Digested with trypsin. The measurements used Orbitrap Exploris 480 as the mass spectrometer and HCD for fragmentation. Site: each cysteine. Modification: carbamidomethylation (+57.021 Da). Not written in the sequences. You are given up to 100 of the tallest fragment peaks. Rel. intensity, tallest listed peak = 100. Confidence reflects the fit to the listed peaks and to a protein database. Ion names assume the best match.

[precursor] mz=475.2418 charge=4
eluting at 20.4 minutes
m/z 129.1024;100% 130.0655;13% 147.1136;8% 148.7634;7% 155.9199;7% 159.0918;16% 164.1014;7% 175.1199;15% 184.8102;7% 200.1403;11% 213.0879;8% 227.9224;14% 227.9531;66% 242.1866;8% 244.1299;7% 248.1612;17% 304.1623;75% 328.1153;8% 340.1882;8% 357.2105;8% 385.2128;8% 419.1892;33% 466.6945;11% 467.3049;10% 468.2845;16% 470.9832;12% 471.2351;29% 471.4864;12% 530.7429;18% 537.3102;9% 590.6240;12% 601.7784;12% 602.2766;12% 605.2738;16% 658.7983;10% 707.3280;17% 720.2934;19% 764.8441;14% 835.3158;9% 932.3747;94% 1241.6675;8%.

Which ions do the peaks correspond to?
175.1199 -> y1, 304.1623 -> y2, 419.1892 -> y3, 605.2738 -> y4, 720.2934 -> y5, 835.3158 -> y6, 932.3747 -> y7, 466.6945 -> y7^2+, 530.7429 -> y8^2+, 601.7784 -> y10^2+, 658.7983 -> y11^2+, 707.3280 -> y12^2+, 764.8441 -> y13^2+, 590.6240 -> y15^3+, 242.1866 -> b2, 467.3049 -> b4-18, 468.2845 -> b4-17, 340.1882 -> b6-17^2+, 470.9832 -> p-17^4+, 200.1403 -> AK internal, 213.0879 -> DP internal, 244.1299 -> KD internal, 328.1153 -> PDD internal, 159.0918 -> Imm-W, 602.2766 -> y10^2+ M+1

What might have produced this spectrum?
KIKDPNAAKPDDWDER, 99%

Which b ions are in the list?
b2.